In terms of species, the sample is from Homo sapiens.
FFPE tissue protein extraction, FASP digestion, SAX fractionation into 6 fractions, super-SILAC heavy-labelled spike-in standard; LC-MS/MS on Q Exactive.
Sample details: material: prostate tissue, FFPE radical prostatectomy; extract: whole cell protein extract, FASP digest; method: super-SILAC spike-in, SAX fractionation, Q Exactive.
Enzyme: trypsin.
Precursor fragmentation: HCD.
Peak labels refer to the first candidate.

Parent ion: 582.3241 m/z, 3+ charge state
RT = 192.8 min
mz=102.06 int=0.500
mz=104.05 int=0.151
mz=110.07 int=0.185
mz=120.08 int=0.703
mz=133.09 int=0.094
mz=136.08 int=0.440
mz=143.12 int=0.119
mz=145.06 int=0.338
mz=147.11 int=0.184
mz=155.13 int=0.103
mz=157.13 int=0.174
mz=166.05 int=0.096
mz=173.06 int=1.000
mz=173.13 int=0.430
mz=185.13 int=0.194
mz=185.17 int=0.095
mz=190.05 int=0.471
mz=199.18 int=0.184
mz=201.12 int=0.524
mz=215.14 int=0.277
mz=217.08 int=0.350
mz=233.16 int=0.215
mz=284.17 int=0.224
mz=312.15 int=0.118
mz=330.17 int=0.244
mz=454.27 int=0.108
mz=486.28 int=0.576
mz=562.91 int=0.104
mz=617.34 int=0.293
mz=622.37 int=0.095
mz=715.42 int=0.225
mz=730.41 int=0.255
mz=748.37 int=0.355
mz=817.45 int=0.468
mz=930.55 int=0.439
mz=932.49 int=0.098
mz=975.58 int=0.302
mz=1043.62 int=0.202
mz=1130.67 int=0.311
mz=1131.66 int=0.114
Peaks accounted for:
mz,ion
147.11,y1+ +K
284.17,y2+ +H
454.27,y4+ +GI
617.34,y5+ +Y
817.45,y7+ +SL
930.55,y8+ +L
1043.62,y9+ +L
1130.67,y10+ +S
622.37,y11++ +L
730.41,y13++ +SE
173.06,b1+ +(carb)-E
145.06,a1+
102.06,immonium E
110.07,immonium H
136.08,immonium Y
Peptide call: (carb)-ELSELSLLSLYGIHK
Estimated confidence: 0.99
Modified residues: carbamylation on the N-terminus
Formula: C79H129N19O25
Precursor mass error: +5.6 ppm
Bond coverage: 11 of 14